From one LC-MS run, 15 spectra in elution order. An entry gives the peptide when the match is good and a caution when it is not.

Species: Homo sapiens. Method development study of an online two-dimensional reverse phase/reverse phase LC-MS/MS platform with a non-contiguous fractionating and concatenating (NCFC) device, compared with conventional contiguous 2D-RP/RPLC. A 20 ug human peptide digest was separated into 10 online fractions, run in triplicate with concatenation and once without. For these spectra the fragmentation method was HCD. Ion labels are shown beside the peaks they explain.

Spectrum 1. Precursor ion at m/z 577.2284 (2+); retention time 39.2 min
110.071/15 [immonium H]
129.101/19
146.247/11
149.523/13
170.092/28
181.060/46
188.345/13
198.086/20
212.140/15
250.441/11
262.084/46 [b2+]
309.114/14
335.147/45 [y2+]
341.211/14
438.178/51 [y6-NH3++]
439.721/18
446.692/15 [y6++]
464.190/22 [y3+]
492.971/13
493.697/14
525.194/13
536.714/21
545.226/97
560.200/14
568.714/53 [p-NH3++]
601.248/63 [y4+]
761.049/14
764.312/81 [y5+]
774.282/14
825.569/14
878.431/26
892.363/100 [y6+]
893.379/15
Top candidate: TC(+57.02)QYHQ(+0.98)C(+57.02)R
ID confidence: almost certain, 99%
Elemental formula: C45H68N16O16S2 | Calculated mass: 1152.4441 Da | Precursor neutral mass: 1152.442 Da

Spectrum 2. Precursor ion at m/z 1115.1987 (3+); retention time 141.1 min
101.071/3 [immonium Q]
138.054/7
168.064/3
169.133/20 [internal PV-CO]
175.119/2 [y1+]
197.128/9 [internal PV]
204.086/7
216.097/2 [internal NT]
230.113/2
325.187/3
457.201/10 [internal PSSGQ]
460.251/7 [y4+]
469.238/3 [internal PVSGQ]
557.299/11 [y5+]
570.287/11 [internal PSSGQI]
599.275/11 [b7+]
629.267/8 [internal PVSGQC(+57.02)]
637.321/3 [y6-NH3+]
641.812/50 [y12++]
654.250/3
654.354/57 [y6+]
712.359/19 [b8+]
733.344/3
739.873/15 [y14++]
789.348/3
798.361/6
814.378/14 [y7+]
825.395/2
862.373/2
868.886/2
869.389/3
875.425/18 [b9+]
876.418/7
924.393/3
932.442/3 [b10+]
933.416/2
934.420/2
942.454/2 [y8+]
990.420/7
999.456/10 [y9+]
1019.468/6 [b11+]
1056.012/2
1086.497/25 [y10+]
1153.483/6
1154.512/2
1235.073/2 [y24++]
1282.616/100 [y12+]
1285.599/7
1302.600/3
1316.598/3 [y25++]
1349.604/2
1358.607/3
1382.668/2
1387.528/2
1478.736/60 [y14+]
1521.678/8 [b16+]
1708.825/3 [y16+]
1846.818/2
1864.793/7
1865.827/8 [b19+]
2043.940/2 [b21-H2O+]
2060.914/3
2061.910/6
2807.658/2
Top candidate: AAPSSGQIYGSGPQGYNTQ(+0.98)PVPVSGQC(+57.02)PPPSTR
ID confidence: more likely than not, 65%
Also possible: AAPSSGQIYGSGPQGYN(+0.98)TQPVPVSGQC(+57.02)PPPSTR (less likely, 20%); AAPSSGQIYGSGPQ(+0.98)GYNTQPVPVSGQC(+57.02)PPPSTR (less likely, 5%)
Source protein: Lipoma-preferred partner (LPP, Q93052) | Protein's organism: Homo sapiens | Precursor neutral mass: 3342.574 Da

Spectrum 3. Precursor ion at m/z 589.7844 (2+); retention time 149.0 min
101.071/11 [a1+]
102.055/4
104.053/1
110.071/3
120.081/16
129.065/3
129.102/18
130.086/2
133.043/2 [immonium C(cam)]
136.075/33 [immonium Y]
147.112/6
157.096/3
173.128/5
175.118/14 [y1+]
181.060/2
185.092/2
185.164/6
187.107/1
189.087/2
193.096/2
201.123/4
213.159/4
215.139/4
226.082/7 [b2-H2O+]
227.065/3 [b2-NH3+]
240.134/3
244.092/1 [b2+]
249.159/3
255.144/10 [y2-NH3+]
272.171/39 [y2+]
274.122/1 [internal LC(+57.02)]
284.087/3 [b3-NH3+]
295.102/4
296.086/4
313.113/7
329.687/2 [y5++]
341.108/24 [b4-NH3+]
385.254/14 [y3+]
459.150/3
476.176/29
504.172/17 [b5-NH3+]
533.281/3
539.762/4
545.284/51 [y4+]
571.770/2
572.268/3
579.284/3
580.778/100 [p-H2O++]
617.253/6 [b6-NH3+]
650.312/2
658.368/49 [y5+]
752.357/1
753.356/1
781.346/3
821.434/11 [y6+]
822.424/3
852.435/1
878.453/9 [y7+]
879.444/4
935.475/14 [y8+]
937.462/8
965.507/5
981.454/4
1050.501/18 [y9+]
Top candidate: QN(+0.98)GGYLC(+57.02)IPR
ID confidence: almost certain, 99%
Elemental formula: C50H79N15O16S | Calculated mass: 1177.5550 Da | Source protein: Fibulin-5 (FBLN5, Q9UBX5) | Protein's organism: Homo sapiens | Precursor neutral mass: 1177.554 Da

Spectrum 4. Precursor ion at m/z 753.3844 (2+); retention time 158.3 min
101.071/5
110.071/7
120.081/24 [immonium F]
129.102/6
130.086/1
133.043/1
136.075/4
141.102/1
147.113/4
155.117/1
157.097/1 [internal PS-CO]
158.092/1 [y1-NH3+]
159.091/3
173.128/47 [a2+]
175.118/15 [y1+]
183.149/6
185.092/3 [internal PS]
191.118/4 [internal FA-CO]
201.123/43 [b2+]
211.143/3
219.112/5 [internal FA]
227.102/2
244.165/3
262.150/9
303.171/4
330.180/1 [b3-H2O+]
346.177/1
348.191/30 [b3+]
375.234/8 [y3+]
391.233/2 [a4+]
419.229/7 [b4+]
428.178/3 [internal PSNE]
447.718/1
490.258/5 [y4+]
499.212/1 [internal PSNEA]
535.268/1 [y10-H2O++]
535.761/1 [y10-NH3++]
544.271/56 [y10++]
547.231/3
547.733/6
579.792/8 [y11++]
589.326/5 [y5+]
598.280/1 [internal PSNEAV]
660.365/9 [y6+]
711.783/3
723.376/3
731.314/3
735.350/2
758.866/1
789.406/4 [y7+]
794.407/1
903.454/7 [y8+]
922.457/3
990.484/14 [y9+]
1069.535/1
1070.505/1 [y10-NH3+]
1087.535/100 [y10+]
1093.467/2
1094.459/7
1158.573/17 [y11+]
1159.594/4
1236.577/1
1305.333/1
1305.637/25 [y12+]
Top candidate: TVFAPSNEAVDSLR
ID confidence: almost certain, 99%
Elemental formula: C65H104N18O23 | Calculated mass: 1504.7522 Da | Source protein: Stabilin-1 (STAB1, Q9NY15) | Protein's organism: Homo sapiens | Precursor neutral mass: 1504.754 Da

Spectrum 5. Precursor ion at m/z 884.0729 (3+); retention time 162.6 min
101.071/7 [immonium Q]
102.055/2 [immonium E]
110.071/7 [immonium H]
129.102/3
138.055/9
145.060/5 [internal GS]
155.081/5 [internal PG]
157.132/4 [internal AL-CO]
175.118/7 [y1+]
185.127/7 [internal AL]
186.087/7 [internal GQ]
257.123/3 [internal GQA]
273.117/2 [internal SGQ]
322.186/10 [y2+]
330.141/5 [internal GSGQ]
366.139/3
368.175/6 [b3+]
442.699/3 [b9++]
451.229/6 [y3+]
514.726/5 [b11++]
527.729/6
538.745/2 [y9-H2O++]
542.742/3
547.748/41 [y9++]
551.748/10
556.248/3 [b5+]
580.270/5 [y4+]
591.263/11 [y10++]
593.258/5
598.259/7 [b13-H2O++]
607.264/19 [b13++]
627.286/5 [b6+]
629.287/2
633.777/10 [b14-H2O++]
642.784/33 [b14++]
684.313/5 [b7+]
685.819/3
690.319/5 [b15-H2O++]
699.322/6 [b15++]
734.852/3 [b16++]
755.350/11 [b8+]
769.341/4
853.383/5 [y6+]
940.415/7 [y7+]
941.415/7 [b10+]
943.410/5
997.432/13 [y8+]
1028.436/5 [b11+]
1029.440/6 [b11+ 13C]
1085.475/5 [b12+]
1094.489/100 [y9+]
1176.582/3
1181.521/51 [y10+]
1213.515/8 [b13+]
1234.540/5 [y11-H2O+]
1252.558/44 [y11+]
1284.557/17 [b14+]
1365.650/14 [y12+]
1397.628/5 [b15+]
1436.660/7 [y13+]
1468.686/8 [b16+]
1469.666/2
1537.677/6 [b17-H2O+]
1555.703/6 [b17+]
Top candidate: VMHTSAGAEGSGQALASPGSC(+57.02)LEEFR as its M+1 isotope
ID confidence: highly likely, 90%
Elemental formula: C109H173N33O40S2 | Calculated mass: 2648.1959 Da | Source protein: Collagen alpha-1(IV) chain (COL4A1, P02462) | Protein's organism: Homo sapiens | Precursor neutral mass: 2649.197 Da (M+1 peak)

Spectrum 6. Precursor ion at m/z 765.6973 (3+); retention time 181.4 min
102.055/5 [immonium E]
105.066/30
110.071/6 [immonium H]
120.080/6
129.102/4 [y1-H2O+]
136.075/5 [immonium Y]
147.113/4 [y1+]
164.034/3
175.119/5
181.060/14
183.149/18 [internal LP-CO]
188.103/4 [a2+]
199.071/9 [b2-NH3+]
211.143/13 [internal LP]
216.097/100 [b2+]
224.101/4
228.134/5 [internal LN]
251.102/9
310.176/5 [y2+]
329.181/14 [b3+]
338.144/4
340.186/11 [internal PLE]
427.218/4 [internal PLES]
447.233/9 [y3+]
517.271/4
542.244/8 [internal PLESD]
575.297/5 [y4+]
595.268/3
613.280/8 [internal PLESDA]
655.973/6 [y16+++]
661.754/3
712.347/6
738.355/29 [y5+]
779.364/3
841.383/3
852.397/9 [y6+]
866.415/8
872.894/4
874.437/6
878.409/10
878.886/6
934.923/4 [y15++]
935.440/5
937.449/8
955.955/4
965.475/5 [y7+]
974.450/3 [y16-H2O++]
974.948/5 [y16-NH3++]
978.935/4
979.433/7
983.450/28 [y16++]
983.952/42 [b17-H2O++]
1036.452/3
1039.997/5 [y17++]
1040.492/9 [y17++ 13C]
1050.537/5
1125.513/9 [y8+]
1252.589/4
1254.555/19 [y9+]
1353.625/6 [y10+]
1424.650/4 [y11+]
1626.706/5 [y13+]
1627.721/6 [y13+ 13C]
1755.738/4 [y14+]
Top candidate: SQLPLESDAVEC(+57.02)LNYQHYK as its M+1 isotope
ID confidence: highly likely, 90%
Elemental formula: C100H152N26O34S | Calculated mass: 2293.0685 Da | Source protein: Heterogeneous nuclear ribonucleoprotein K (HNRNPK, P61978) | Protein's organism: Homo sapiens | Precursor neutral mass: 2294.070 Da (M+1 peak)

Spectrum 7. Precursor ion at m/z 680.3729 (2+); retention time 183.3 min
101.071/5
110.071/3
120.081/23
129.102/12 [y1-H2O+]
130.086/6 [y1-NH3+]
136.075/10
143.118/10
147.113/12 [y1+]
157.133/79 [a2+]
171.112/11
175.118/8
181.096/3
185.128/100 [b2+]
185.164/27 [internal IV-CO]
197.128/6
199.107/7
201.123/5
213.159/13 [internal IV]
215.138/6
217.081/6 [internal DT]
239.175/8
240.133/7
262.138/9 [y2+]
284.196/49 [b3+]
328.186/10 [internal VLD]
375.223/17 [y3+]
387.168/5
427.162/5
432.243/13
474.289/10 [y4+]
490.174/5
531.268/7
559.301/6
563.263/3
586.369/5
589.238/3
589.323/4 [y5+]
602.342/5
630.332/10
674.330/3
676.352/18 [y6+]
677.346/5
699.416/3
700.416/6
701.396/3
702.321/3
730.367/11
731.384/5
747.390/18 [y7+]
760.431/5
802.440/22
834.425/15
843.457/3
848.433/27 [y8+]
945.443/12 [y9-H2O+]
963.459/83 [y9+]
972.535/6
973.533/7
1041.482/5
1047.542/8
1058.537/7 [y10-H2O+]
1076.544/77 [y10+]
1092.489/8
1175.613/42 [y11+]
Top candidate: AIVLDTASDVLDK
ID confidence: almost certain, 99%
Elemental formula: C59H102N14O22 | Calculated mass: 1358.7293 Da | Source protein: Talin-1 (TLN1, Q9Y490) | Protein's organism: Homo sapiens | Precursor neutral mass: 1358.731 Da

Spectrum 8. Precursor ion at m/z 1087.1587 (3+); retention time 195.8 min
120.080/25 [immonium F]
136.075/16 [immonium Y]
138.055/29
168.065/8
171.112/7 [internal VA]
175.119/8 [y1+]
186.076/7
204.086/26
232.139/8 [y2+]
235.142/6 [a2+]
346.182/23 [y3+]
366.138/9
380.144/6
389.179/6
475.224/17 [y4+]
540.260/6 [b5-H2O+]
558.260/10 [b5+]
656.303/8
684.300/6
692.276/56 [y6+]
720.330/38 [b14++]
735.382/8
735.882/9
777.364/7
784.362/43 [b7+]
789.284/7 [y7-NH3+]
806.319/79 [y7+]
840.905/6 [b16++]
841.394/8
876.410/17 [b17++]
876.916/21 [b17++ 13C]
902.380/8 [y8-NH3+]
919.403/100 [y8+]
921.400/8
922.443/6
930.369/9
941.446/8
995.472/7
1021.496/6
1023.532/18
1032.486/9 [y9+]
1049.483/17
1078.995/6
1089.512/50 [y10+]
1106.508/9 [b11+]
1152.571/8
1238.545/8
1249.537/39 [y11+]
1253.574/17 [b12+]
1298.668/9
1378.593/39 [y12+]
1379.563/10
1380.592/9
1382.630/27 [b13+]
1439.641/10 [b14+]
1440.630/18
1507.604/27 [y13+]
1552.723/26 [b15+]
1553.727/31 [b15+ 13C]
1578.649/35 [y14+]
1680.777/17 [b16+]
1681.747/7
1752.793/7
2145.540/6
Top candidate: YVASHPEPPAGFEGLQAEEC(+57.02)GILNGC(+57.02)ENGR as its M+1 isotope
ID confidence: highly likely, 90%
Elemental formula: C138H208N40O48S2 | Calculated mass: 3257.4506 Da | Source protein: Latent-transforming growth factor beta-binding protein 2 (LTBP2, Q14767) | Protein's organism: Homo sapiens | Precursor neutral mass: 3258.454 Da (M+1 peak)

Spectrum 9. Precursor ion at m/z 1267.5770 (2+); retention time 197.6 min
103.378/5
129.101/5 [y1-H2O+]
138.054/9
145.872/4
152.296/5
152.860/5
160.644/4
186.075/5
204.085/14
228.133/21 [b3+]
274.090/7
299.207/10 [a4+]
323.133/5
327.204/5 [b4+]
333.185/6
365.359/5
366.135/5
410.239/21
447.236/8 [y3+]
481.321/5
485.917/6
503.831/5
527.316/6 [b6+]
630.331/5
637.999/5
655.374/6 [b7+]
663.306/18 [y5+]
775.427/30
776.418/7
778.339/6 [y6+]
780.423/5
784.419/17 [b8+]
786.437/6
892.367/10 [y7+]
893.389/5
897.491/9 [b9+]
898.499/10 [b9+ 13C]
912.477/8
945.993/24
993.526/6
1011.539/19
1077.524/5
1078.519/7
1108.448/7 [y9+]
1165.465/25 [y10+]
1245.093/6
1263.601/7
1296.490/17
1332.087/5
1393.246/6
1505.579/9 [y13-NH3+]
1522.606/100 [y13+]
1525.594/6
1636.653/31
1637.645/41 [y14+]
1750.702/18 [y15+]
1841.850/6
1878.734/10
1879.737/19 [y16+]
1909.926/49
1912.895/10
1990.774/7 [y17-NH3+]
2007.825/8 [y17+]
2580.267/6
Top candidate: VAGVSLQELN(+0.98)PEMGTDNDSENWK
ID confidence: more likely than not, 80%
Also possible: VAGVSLQELNPEMGTDNDSENWK as its M+1 isotope (less likely, 15%)
Source protein: L-lactate dehydrogenase B chain (LDHB, P07195) | Protein's organism: Homo sapiens | Precursor neutral mass: 2533.139 Da

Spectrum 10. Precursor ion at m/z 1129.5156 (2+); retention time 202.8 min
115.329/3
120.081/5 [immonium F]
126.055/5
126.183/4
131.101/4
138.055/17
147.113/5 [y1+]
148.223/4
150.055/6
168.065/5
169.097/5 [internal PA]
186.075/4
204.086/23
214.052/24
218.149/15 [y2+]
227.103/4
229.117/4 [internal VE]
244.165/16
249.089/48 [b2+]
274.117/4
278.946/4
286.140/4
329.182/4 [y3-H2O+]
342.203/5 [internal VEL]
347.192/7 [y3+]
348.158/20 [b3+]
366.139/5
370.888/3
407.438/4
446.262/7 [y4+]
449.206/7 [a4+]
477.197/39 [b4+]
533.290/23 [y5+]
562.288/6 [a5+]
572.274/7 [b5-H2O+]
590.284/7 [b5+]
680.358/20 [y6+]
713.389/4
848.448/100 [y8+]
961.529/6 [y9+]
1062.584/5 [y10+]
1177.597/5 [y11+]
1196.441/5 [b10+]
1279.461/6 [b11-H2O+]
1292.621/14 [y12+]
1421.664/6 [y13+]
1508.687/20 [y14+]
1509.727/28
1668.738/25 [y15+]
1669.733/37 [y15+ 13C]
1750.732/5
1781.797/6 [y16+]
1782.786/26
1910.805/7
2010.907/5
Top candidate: TM(+15.99)VELC(+57.02)SEDDTLPAFSVEAK
ID confidence: almost certain, 99%
Elemental formula: C95H152N22O37S2 | Calculated mass: 2257.0130 Da | Source protein: IgGFc-binding protein (FCGBP, Q9Y6R7) | Protein's organism: Homo sapiens | Precursor neutral mass: 2257.017 Da

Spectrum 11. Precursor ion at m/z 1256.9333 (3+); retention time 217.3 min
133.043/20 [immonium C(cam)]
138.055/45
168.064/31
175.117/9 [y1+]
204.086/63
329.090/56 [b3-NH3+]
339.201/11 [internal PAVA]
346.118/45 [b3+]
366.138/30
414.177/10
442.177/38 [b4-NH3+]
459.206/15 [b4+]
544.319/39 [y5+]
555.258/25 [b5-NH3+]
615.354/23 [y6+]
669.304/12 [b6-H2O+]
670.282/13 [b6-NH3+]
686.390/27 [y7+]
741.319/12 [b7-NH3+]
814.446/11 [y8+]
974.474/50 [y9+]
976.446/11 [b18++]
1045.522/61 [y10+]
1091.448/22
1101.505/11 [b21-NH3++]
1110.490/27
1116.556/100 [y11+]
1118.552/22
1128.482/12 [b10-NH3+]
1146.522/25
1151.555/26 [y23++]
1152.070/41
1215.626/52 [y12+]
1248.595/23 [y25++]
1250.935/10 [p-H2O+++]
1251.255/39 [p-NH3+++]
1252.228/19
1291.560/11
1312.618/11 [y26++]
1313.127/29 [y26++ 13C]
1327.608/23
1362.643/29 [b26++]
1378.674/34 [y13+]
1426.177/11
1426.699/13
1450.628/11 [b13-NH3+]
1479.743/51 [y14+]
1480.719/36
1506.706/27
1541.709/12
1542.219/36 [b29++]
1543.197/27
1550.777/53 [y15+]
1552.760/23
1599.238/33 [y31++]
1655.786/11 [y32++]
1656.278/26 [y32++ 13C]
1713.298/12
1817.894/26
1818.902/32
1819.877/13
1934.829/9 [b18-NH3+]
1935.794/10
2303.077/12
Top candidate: QGC(+57.02)LLDAC(+57.02)QVQGHPGGLC(+57.02)PAVATYVAAC(+57.02)QAAGAQLR
ID confidence: almost certain, 99%
Elemental formula: C157H254N50O50S4 | Calculated mass: 3767.7753 Da | Source protein: IgGFc-binding protein (FCGBP, Q9Y6R7) | Protein's organism: Homo sapiens | Precursor neutral mass: 3767.778 Da

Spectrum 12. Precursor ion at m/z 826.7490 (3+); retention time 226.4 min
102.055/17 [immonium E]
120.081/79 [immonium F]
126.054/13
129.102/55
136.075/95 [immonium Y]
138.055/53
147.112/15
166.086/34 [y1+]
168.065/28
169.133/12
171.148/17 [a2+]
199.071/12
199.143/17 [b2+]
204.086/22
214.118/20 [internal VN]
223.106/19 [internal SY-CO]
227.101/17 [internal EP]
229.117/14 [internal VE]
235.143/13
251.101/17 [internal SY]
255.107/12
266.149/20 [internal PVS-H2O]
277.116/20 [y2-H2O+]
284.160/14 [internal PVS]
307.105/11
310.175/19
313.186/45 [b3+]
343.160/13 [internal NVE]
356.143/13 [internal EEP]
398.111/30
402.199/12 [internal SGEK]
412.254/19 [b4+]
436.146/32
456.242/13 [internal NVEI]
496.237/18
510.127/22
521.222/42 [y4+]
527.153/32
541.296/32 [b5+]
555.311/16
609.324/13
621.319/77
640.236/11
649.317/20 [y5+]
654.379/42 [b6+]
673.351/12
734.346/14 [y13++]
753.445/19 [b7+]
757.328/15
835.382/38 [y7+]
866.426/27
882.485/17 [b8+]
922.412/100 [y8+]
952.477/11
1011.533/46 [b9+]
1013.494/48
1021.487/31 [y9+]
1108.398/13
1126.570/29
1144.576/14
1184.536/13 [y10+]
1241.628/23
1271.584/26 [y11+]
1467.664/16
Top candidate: VVNVEIVEEPVSYVSGEKPEEF
ID confidence: almost certain, 99%
Elemental formula: C112H172N24O39 | Calculated mass: 2477.2214 Da | Source protein: Synemin (SYNM, O15061) | Protein's organism: Homo sapiens | Precursor neutral mass: 2477.225 Da

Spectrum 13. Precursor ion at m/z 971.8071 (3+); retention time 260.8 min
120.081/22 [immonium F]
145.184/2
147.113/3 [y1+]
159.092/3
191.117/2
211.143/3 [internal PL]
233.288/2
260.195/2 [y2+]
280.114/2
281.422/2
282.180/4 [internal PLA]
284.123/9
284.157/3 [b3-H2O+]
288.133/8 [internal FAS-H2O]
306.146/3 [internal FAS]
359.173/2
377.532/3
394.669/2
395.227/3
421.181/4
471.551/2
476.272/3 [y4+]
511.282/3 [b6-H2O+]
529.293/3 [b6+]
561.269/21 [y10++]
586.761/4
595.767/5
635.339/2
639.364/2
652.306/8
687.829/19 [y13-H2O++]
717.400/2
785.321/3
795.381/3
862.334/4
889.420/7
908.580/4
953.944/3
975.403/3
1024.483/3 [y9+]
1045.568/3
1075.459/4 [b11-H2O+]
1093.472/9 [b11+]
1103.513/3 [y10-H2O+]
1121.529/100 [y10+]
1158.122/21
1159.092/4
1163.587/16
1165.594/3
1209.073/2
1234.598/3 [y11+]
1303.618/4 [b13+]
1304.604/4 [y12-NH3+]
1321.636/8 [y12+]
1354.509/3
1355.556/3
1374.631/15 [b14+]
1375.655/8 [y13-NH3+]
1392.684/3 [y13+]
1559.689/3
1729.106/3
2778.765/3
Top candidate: TSLGAVSSC(+57.02)ETPLAFASIPGC(+57.02)TVMTDLK
ID confidence: highly likely, 90%
Elemental formula: C124H205N31O43S3 | Calculated mass: 2912.3970 Da | Source protein: D-glutamate cyclase, mitochondrial (DGLUCY, Q7Z3D6) | Protein's organism: Homo sapiens | Precursor neutral mass: 2912.399 Da

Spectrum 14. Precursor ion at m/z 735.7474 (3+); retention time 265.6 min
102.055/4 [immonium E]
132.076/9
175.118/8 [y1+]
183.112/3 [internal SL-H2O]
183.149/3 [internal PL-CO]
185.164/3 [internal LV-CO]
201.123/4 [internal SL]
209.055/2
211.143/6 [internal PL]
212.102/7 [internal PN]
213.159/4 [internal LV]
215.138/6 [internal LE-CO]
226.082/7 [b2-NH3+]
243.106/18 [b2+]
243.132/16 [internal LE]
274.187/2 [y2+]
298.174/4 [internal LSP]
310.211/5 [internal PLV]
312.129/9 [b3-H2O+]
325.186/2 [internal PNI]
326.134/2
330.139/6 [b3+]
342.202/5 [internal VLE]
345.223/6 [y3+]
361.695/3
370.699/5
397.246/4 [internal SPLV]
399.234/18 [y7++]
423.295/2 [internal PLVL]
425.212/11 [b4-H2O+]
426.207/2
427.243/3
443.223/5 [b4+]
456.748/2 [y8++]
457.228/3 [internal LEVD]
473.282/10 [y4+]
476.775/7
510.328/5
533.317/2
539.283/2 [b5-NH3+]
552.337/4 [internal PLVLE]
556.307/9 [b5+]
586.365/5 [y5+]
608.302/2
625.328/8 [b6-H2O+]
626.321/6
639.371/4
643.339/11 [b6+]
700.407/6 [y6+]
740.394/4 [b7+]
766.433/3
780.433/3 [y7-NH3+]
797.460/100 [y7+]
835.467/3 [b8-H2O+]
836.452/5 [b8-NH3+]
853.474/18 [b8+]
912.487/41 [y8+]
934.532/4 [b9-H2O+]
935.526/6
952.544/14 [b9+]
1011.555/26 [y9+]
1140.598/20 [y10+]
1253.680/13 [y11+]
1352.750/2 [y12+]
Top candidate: NQSLLSPLVLEVDPNIQAVR
ID confidence: almost certain, 99%
Elemental formula: C97H165N27O31 | Calculated mass: 2204.2165 Da | Source protein: Keratin, type II cytoskeletal 8 (KRT8, P05787) | Protein's organism: Homo sapiens | Precursor neutral mass: 2204.220 Da

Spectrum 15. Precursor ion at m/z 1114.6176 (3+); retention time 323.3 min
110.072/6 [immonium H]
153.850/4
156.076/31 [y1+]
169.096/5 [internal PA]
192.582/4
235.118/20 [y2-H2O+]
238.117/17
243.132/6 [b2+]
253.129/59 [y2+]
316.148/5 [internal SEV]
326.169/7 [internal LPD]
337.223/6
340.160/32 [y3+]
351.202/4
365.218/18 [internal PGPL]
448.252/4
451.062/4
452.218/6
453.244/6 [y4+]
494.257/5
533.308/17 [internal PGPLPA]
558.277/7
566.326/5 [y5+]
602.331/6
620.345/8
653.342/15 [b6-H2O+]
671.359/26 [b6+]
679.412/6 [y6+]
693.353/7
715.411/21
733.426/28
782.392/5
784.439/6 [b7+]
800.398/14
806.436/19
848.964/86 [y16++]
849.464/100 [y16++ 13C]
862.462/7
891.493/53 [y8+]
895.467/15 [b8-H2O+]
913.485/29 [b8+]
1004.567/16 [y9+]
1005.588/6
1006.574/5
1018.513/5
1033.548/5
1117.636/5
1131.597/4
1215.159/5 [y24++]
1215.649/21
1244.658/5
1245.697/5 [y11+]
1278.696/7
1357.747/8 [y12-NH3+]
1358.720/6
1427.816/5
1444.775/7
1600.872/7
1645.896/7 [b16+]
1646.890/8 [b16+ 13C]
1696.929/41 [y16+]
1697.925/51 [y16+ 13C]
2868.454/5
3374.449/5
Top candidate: ELLSEVLEPGPLPASLPPAGEQLLPDLLISPH
ID confidence: highly likely, 90%
Elemental formula: C154H249N35O47 | Calculated mass: 3340.8170 Da | Source protein: Interferon regulatory factor 5 (IRF5, Q13568) | Protein's organism: Homo sapiens | Precursor neutral mass: 3340.831 Da